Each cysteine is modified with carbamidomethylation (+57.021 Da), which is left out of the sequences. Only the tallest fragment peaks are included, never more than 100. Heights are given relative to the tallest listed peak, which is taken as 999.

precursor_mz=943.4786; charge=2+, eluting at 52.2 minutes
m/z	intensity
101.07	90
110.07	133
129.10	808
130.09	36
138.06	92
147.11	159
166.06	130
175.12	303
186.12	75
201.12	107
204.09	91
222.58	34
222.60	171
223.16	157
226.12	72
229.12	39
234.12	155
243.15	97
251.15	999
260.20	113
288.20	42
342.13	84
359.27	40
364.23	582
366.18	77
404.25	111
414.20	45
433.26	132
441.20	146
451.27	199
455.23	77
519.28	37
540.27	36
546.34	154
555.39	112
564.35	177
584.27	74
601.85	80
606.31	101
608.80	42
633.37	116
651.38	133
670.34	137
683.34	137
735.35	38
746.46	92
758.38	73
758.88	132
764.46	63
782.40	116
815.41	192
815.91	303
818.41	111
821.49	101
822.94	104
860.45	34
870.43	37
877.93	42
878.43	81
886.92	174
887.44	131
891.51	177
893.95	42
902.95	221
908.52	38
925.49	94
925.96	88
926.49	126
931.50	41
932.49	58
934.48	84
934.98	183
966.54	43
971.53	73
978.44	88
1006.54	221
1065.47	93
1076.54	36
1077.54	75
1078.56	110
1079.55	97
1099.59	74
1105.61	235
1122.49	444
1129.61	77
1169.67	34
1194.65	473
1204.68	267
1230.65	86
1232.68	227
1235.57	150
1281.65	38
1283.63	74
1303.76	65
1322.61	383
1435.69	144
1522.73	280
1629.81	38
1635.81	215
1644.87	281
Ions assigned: 251.15 = b2+; 129.10 = y1-H2O+; 364.23 = b3+; 1122.49 = y11+; 1322.61 = y13+; 1522.73 = y15+; 1635.81 = y16+; 451.27 = b4+; 934.98 = prec-NH3++; 564.35 = b5+; 147.11 = y1+; 223.16 = a2+; 546.34 = b5-H2O+; 1235.57 = y12+; 1435.69 = y14+; 110.07 = Imm-H; 651.38 = b6+; 433.26 = b4-H2O+; 633.37 = b6-H2O+; 404.25 = y3+; 818.41 = y16++; 201.12 = internal-LS; 821.49 = b8+; 606.31 = y5+; 1065.47 = y10+; 746.46 = b7-H2O+; 978.44 = y9+; 934.48 = prec-H2O++; 878.43 = y17-NH3++; 764.46 = b7+; 877.93 = y17-H2O++; 908.52 = b9+; 735.35 = y6+; 519.28 = y4+; 870.43 = b17++; 130.09 = y1-NH3+
Hits: {"LHLSLSLGSGGEESDKEK": "99%"}
Mods: none
Theoretical neutral mass: 1884.9429 Da
Taxon: Homo sapiens

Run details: The biological source of the sample is Homo sapiens. Sample conditions: material: bladder tissue; method: LC-MS/MS, Q Exactive HF. For digestion, trypsin was used. Fragmentation was done with HCD.